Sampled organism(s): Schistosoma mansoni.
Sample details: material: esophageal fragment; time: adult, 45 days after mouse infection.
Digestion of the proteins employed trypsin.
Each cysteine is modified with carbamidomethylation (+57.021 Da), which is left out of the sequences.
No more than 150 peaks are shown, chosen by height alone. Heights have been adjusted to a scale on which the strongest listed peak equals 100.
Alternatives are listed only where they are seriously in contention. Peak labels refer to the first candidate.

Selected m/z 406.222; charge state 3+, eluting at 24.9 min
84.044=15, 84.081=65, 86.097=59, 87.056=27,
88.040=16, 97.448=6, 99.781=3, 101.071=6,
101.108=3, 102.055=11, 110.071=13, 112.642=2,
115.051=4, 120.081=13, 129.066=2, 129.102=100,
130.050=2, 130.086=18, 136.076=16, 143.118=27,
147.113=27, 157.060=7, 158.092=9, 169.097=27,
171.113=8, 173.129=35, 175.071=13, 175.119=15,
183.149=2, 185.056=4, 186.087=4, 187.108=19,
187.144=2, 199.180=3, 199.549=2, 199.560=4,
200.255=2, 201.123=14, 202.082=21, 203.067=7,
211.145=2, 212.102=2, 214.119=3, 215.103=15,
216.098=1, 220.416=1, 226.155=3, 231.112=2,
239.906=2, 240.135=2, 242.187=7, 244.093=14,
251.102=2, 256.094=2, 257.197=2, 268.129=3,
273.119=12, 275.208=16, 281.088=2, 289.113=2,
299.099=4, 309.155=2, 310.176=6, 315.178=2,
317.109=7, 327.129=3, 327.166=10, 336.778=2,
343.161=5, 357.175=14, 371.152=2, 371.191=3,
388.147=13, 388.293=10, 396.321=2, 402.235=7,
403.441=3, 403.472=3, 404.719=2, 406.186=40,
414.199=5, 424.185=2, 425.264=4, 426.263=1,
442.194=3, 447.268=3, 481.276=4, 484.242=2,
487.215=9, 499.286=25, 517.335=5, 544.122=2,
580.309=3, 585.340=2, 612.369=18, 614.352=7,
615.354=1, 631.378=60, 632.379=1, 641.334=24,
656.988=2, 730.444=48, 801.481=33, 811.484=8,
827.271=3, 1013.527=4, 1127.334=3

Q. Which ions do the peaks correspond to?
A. y(1) (147.11), y(2) (275.21), y(3) (388.29), y(4) (517.34), y(5) (631.38), y(6) (730.44), y(7) (801.48), b(2) (215.10), b(5) (487.22), y(1)-H2O (129.10), y(1)-NH3 (130.09), y(2)-H2O (257.20), y(5)-NH3 (614.35), a(2) (187.11), SNA internal (273.12), DSN-H2O internal (299.10), DSN internal (317.11), VNE internal (343.16), NEL internal (357.18), DSNA internal (388.15), AVNE internal (414.20), imm(E-H2O) (84.04), imm(K-NH3) (84.08), imm(L/I) (86.10), imm(N) (87.06), imm(D) (88.04), imm(K) (101.11), imm(E) (102.06), y(5)-NH3 isotope (615.35), y(5) isotope (632.38)

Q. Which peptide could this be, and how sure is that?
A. VDSNAVNELKK
Probability correct: 99%

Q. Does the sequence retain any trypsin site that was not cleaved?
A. Missed sites: 1, after K10.

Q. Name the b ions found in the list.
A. b2 and b5.